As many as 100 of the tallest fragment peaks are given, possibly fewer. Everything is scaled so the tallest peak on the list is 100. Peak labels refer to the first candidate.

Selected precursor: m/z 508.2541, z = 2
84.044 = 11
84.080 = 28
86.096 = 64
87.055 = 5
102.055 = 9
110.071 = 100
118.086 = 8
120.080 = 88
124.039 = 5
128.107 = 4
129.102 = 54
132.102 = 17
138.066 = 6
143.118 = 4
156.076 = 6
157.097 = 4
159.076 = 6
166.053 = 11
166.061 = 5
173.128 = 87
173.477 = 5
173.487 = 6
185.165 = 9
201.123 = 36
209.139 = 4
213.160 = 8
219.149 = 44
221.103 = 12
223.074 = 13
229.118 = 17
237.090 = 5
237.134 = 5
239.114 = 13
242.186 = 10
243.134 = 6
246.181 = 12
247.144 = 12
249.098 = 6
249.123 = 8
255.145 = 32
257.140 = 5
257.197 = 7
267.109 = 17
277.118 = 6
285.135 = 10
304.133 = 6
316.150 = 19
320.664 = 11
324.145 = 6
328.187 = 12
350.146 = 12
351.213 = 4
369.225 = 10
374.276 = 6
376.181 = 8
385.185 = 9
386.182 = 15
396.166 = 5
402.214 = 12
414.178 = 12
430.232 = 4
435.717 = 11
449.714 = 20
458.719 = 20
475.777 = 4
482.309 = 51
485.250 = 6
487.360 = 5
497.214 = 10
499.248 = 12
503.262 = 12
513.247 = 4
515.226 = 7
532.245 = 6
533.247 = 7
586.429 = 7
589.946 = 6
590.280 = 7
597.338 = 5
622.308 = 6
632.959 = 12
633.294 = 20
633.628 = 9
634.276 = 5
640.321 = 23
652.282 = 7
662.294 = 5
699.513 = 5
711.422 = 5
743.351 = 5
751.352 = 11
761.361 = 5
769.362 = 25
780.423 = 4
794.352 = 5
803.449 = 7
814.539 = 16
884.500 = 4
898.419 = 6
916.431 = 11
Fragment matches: 84.04 = imm(E-H2O); 102.06 = imm(E); 110.07 = imm(H); 118.09 = y1; 120.08 = imm(F); 219.15 = a2; 237.13 = y2-H2O; 247.14 = b2; 255.15 = y2; 320.66 = y5^2+; 385.19 = y6^2+; 386.18 = int HTF; 396.17 = int FEH-H2O; 402.21 = y3; 414.18 = int FEH; 449.71 = b7^2+; 458.72 = y7^2+; 485.25 = y4-H2O; 499.25 = precursor-H2O^2+; 503.26 = y4; 513.25 = b4; 515.23 = int FEHT; 622.31 = y5-H2O; 640.32 = y5; 743.35 = b6-H2O; 751.35 = y6-H2O; 761.36 = b6; 769.36 = y6; 898.42 = b7; 916.43 = y7
Possible peptides:
  VFEHTFHV (prob. 99%)
Modifications: none | Elemental formula: C49H66N12O12 | Mass error: +1.3 ppm | Matched intensity: 40% | Source protein: Glycine--tRNA ligase (GARS1, P41250) | Residues: 588-595 | Species: Homo sapiens | Neutral mass: 1014.494 Da | Order not shown by the fragments: none
Probably co-isolated: SLDIVLKKV (2+), giving 201.12 = b2; 246.18 = y2; 316.15 = b3; 374.28 = y3; 487.36 = y4; 586.43 = y5; 699.51 = y6; 814.54 = y7

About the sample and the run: The sample derives from Homo sapiens. Sample details: run type: fraction series; strain: SK-N-MC expressing HLA-A*02:01; material: cells; health: Ewing sarcoma; treatment: interferon gamma; dose: 100 IU/mL; time: 24 h; extract: HLA class I peptides (bb7.2 immunoprecipitation); fraction: 2. The workflow contained no protease digestion step. MS instrument: Orbitrap Fusion | fragmentation: HCD.